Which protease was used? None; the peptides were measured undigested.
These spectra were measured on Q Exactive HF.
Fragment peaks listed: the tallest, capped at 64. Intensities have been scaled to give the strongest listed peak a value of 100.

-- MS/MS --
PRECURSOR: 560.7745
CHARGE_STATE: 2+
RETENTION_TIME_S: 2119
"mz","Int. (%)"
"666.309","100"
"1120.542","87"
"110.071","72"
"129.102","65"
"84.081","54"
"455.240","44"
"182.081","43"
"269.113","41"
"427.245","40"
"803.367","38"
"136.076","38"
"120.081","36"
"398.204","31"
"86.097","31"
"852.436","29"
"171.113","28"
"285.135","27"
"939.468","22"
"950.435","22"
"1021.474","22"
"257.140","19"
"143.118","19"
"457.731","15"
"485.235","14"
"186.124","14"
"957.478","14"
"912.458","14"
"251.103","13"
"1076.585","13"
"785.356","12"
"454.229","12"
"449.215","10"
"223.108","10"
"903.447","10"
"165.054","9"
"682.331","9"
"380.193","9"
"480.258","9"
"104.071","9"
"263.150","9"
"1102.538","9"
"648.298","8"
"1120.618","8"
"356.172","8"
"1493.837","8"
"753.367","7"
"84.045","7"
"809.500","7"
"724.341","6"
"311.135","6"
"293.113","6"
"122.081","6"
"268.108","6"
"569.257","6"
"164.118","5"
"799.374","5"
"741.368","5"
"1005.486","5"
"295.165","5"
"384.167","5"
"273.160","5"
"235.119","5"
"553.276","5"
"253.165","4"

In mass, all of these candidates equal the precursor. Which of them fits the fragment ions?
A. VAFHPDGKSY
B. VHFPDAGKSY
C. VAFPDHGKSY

A, sequence VAFHPDGKSY. Match counts for b and y ions: 14 for A, 7 for B and 10 for C.

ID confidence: confident, 99%
Peak labels: [(666.309, "y6+"), (1120.542, "p+"), (110.071, "immonium H"), (84.081, "immonium K-NH3"), (455.240, "b4+"), (182.081, "y1+"), (269.113, "y2+"), (427.245, "a4+"), (803.367, "y7+"), (136.076, "immonium Y"), (120.081, "immonium F"), (398.204, "PDGK internal"), (852.436, "b8+"), (171.113, "b2+"), (285.135, "y5++"), (939.468, "b9+"), (950.435, "y8+"), (1021.474, "y9+"), (143.118, "a2+"), (485.235, "PDGKS internal"), (186.124, "GK internal"), (251.103, "y2-H2O+"), (785.356, "y7-H2O+"), (454.229, "y4+"), (648.298, "y6-H2O+"), (356.172, "AFH internal"), (724.341, "b7+"), (569.257, "y5+"), (235.119, "HP internal")]